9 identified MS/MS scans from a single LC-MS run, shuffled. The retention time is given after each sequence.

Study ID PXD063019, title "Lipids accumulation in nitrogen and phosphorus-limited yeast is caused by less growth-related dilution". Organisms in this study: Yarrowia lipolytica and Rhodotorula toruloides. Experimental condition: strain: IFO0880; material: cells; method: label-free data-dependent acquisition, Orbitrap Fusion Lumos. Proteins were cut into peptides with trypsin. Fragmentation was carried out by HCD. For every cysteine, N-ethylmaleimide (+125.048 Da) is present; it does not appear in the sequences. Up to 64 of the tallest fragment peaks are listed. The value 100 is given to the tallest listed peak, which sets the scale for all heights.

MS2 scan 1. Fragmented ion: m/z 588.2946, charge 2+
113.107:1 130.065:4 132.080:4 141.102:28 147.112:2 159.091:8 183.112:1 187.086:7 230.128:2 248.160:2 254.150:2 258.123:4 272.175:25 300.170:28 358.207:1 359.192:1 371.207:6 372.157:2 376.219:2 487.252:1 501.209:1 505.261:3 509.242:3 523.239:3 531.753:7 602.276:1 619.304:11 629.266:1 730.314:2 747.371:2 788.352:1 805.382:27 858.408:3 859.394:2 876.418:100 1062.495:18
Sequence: IWAWNEQTK
Est. probability: 0.99
Next best: none
Peak assignments: 147.112 -> y1, 159.091 -> W immonium, 230.128 -> internal-WA-CO, 248.160 -> y2, 258.123 -> internal-WA, 272.175 -> a2, 300.170 -> b2, 358.207 -> y3-H2O, 359.192 -> y3-NH3, 371.207 -> b3, 376.219 -> y3, 487.252 -> y4-H2O, 501.209 -> internal-AWNE, 505.261 -> y4, 523.239 -> y8-NH3++, 531.753 -> y8++, 602.276 -> y5-NH3, 619.304 -> y5, 788.352 -> y6-NH3, 805.382 -> y6, 858.408 -> y7-H2O, 859.394 -> y7-NH3, 876.418 -> y7, 1062.495 -> y8
RT (min): 51.0

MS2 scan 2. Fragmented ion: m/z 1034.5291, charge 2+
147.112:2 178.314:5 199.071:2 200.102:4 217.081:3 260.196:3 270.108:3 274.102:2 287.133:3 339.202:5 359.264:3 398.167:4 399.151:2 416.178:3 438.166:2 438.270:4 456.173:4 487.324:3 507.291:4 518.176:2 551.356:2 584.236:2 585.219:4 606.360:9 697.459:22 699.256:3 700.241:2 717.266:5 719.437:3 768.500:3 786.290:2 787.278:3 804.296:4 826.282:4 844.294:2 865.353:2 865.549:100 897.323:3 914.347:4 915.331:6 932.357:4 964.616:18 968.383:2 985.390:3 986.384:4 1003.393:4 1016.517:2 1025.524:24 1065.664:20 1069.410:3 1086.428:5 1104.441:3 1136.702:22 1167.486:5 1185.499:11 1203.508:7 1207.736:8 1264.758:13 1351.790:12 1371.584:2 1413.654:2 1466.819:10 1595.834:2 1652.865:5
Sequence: QASEGEDSGAATVPAPLQVIK
Est. probability: 0.99
Next best: none
Peak assignments: 147.112 -> y1, 199.071 -> internal-SE-H2O, 200.102 -> b2, 217.081 -> internal-SE, 260.196 -> y2, 270.108 -> b3-NH3, 274.102 -> internal-SEG, 287.133 -> b3, 339.202 -> internal-PLQ, 359.264 -> y3, 398.167 -> b4-H2O, 399.151 -> b4-NH3, 416.178 -> b4, 438.270 -> internal-PLQV, 456.173 -> b5-NH3, 487.324 -> y4, 507.291 -> internal-PAPLQ, 551.356 -> internal-PLQVI, 585.219 -> b6-NH3, 606.360 -> internal-PAPLQV, 697.459 -> y6, 699.256 -> b7-H2O, 700.241 -> b7-NH3, 717.266 -> b7, 768.500 -> y7, 786.290 -> b8-H2O, 787.278 -> b8-NH3, 804.296 -> b8, 844.294 -> b9-NH3, 865.549 -> y8, 914.347 -> b10-H2O, 915.331 -> b10-NH3, 932.357 -> b10, 964.616 -> y9, 985.390 -> b11-H2O, 1003.393 -> b11, 1025.524 -> precursor-H2O++, 1065.664 -> y10, 1086.428 -> b12-H2O, 1104.441 -> b12, 1136.702 -> y11, 1185.499 -> b13-H2O, 1203.508 -> b13, 1207.736 -> y12, 1264.758 -> y13, 1351.790 -> y14, 1466.819 -> y15, 1652.865 -> y17
RT (min): 66.8

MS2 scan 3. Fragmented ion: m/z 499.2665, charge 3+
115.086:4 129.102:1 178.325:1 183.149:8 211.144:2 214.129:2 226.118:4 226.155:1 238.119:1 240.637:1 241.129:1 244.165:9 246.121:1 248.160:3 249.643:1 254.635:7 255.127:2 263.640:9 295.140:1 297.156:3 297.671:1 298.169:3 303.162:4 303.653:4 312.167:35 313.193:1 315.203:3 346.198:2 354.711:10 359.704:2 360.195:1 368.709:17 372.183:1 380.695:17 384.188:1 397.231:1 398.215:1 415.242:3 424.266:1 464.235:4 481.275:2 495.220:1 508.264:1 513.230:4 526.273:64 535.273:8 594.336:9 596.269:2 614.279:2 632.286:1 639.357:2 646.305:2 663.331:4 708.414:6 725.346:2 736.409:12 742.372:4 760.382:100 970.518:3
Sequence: GRPSQPLPQASETK
Est. probability: 0.99
Next best: none
Peak assignments: 129.102 -> y1-H2O, 183.149 -> internal-PL-CO, 211.144 -> internal-PL, 214.129 -> b2, 226.118 -> internal-QP, 248.160 -> y2, 254.635 -> b5-H2O++, 255.127 -> b5-NH3++, 263.640 -> b5++, 297.156 -> internal-PQA, 303.162 -> b6-H2O++, 303.653 -> b6-NH3++, 312.167 -> b6++, 359.704 -> b7-H2O++, 360.195 -> b7-NH3++, 368.709 -> b7++, 372.183 -> y7-NH3++, 380.695 -> y7++, 384.188 -> internal-PQAS, 398.215 -> b4, 464.235 -> y4, 508.264 -> b5-H2O, 513.230 -> internal-PQASE, 526.273 -> b5, 535.273 -> y5, 614.279 -> internal-PQASET, 646.305 -> y6-NH3, 663.331 -> y6, 708.414 -> a7, 736.409 -> b7, 742.372 -> y7-H2O, 760.382 -> y7, 970.518 -> y9
RT (min): 21.6

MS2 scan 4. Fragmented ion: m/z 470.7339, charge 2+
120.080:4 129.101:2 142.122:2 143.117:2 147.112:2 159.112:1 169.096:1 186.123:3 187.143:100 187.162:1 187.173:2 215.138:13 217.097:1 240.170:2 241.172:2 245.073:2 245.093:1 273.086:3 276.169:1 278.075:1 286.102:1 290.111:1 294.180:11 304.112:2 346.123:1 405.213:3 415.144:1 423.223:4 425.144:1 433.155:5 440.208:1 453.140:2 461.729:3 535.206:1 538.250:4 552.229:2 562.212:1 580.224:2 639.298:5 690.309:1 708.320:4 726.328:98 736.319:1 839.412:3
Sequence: TISTDEFK
Est. probability: 0.99
Next best: none
Peak assignments: 120.080 -> F immonium, 129.101 -> y1-H2O, 147.112 -> y1, 187.143 -> a2, 215.138 -> b2, 276.169 -> y2-H2O, 286.102 -> internal-STD-H2O, 294.180 -> y2, 304.112 -> internal-STD, 346.123 -> internal-TDE, 405.213 -> y3-H2O, 423.223 -> y3, 433.155 -> internal-STDE, 461.729 -> precursor-H2O++, 538.250 -> y4, 639.298 -> y5, 708.320 -> y6-H2O, 726.328 -> y6, 839.412 -> y7
RT (min): 34.4

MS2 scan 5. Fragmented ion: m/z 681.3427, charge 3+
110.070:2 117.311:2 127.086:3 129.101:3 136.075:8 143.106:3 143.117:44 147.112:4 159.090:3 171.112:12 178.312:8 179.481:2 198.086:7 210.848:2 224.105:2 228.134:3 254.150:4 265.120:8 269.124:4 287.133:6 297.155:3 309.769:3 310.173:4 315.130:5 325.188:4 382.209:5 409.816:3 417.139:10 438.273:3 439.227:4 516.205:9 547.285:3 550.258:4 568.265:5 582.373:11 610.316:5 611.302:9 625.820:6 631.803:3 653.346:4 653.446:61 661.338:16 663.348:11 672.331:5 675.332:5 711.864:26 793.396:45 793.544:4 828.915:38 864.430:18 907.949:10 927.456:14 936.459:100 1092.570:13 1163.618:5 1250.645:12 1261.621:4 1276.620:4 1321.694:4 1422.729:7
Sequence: AVGSAAYTASAPIRDTEAYK
Est. probability: 0.99
Next best: none
Peak assignments: 129.101 -> y1-H2O, 136.075 -> Y immonium, 143.117 -> a2, 147.112 -> y1, 171.112 -> b2, 228.134 -> b3, 265.120 -> internal-YT, 287.133 -> internal-GSAA, 297.155 -> b4-H2O, 310.173 -> y2, 439.227 -> b6-H2O, 611.302 -> y5, 625.820 -> y11++, 661.338 -> y12++, 675.332 -> precursor-H2O+++, 711.864 -> y13++, 793.396 -> y14++, 828.915 -> y15++, 864.430 -> y16++, 907.949 -> y17++, 927.456 -> y18-H2O++, 936.459 -> y18++, 1092.570 -> y9, 1163.618 -> y10, 1250.645 -> y11, 1321.694 -> y12, 1422.729 -> y13
RT (min): 42.6

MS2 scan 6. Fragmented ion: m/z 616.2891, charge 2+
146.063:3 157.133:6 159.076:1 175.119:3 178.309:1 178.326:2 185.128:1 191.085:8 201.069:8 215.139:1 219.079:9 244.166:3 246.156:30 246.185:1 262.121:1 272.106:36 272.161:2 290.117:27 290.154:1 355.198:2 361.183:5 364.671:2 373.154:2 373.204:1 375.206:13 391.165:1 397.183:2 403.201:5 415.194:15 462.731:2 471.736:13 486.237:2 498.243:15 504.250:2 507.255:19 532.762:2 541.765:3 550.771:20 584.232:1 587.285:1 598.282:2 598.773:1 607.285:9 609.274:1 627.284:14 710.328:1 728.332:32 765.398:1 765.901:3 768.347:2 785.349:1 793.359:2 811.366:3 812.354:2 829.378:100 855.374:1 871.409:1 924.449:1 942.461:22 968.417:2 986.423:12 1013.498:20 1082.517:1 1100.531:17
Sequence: MSAITTEHDAR
Est. probability: 0.99
Next best: none
Peak assignments: 157.133 -> internal-AI-CO, 159.076 -> internal-SA, 175.119 -> y1, 185.128 -> internal-AI, 191.085 -> a2, 201.069 -> b2-H2O, 215.139 -> internal-IT, 219.079 -> b2, 246.156 -> y2, 262.121 -> a3, 272.106 -> b3-H2O, 272.161 -> internal-SAI, 290.117 -> b3, 361.183 -> y3, 364.671 -> y6++, 375.206 -> a4, 403.201 -> b4, 415.194 -> y7++, 462.731 -> y8-H2O++, 471.736 -> y8++, 486.237 -> b5-H2O, 498.243 -> y4, 504.250 -> b5, 507.255 -> y9++, 541.765 -> y10-H2O++, 550.771 -> y10++, 587.285 -> b6-H2O, 607.285 -> precursor-H2O++, 609.274 -> y5-H2O, 627.284 -> y5, 710.328 -> y6-H2O, 728.332 -> y6, 811.366 -> y7-H2O, 812.354 -> y7-NH3, 829.378 -> y7, 924.449 -> y8-H2O, 942.461 -> y8, 968.417 -> b9-H2O, 986.423 -> b9, 1013.498 -> y9, 1082.517 -> y10-H2O, 1100.531 -> y10
RT (min): 20.5

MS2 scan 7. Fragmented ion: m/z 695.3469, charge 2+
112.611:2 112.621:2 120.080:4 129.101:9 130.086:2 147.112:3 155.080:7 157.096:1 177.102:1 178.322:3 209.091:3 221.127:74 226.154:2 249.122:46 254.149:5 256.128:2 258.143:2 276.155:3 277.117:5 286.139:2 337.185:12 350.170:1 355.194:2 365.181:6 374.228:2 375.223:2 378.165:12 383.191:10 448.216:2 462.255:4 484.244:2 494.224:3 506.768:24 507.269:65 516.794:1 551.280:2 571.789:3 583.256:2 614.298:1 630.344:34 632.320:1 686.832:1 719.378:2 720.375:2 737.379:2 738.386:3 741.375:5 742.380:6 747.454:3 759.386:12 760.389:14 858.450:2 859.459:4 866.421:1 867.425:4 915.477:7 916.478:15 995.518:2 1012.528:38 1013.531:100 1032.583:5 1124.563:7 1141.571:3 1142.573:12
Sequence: TFEPGVEPASVEK
Est. probability: 0.99
Next best: none
Peak assignments: 120.080 -> F immonium, 129.101 -> y1-H2O, 130.086 -> y1-NH3, 147.112 -> y1, 155.080 -> internal-PG, 157.096 -> internal-GV, 221.127 -> a2, 249.122 -> b2, 254.149 -> internal-PGV, 256.128 -> internal-PAS, 258.143 -> y2-H2O, 276.155 -> y2, 277.117 -> internal-FE, 286.139 -> internal-GVE, 350.170 -> a3, 355.194 -> internal-PASV, 375.223 -> y3, 378.165 -> b3, 383.191 -> internal-EPGV, 462.255 -> y4, 506.768 -> y10++, 551.280 -> internal-PGVEPA, 630.344 -> y6, 686.832 -> precursor-NH3++, 741.375 -> y7-H2O, 759.386 -> y7, 858.450 -> y8, 915.477 -> y9, 1012.528 -> y10, 1141.571 -> y11
RT (min): 43.0

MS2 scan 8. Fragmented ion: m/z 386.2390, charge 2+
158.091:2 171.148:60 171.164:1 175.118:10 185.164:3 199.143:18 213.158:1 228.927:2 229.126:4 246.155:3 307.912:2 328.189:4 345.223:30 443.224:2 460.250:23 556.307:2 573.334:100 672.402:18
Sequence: VVLDVAR
Est. probability: 0.99
Next best: none
Peak assignments: 158.091 -> y1-NH3, 171.148 -> a2, 175.118 -> y1, 185.164 -> internal-VL-CO, 199.143 -> b2, 213.158 -> internal-VL, 229.126 -> y2-NH3, 246.155 -> y2, 328.189 -> y6-NH3++, 345.223 -> y3, 443.224 -> y4-NH3, 460.250 -> y4, 556.307 -> y5-NH3, 573.334 -> y5, 672.402 -> y6
RT (min): 38.6

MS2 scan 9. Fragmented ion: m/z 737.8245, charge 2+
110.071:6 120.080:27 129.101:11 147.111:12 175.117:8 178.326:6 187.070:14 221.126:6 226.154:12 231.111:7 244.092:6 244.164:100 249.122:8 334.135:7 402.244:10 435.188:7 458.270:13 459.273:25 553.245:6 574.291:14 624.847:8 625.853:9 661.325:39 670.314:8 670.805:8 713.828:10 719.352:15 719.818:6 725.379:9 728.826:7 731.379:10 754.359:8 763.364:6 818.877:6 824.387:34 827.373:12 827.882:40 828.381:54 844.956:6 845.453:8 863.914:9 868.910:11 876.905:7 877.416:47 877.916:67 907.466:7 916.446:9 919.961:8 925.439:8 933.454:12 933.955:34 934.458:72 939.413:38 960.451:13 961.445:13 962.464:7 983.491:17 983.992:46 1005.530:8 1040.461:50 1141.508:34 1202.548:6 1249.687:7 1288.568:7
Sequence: GEFTTDYSGDVQR
Est. probability: 0.99
Next best: none
Peak assignments: 120.080 -> F immonium, 175.117 -> y1, 187.070 -> b2, 334.135 -> b3, 402.244 -> y3, 435.188 -> b4, 574.291 -> y5, 661.325 -> y6, 728.826 -> precursor-H2O++, 824.387 -> y7, 939.413 -> y8, 1040.461 -> y9, 1141.508 -> y10, 1288.568 -> y11
RT (min): 38.1